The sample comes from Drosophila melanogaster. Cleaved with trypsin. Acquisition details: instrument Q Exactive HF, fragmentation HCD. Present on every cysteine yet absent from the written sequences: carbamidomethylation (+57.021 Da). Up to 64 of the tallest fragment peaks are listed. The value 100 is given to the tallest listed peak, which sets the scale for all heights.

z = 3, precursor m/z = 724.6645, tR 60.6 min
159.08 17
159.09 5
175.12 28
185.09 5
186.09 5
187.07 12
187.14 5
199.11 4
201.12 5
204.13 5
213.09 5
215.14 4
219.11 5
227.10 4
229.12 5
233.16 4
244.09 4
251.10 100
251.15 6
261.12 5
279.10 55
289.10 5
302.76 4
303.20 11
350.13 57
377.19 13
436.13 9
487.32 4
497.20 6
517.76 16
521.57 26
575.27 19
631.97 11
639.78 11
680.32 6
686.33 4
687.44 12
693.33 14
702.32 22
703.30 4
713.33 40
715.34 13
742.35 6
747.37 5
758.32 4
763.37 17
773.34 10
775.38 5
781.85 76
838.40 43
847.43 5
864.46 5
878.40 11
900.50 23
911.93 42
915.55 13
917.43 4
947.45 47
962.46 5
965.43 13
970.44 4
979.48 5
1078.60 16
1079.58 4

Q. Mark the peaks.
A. y1 175.12, y3 377.19, y7 763.37, y8 878.40, y9(2+) 517.76, y10(2+) 575.27, y11(2+) 639.78, y12(2+) 713.33, y13(2+) 781.85, y14(2+) 838.40, y15(2+) 911.93, y16(2+) 947.45, y16(3+) 631.97, b2 279.10, b3 350.13, b4 497.20, y13-NH3(2+) 773.34, a2 251.10, internal-SA 159.08, internal-VE-CO 201.12, internal-AF 219.11, internal-VE 229.12, internal-IH 251.15

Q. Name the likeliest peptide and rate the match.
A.
1. DYAFIHFEDRDSAVEAMR - 0.99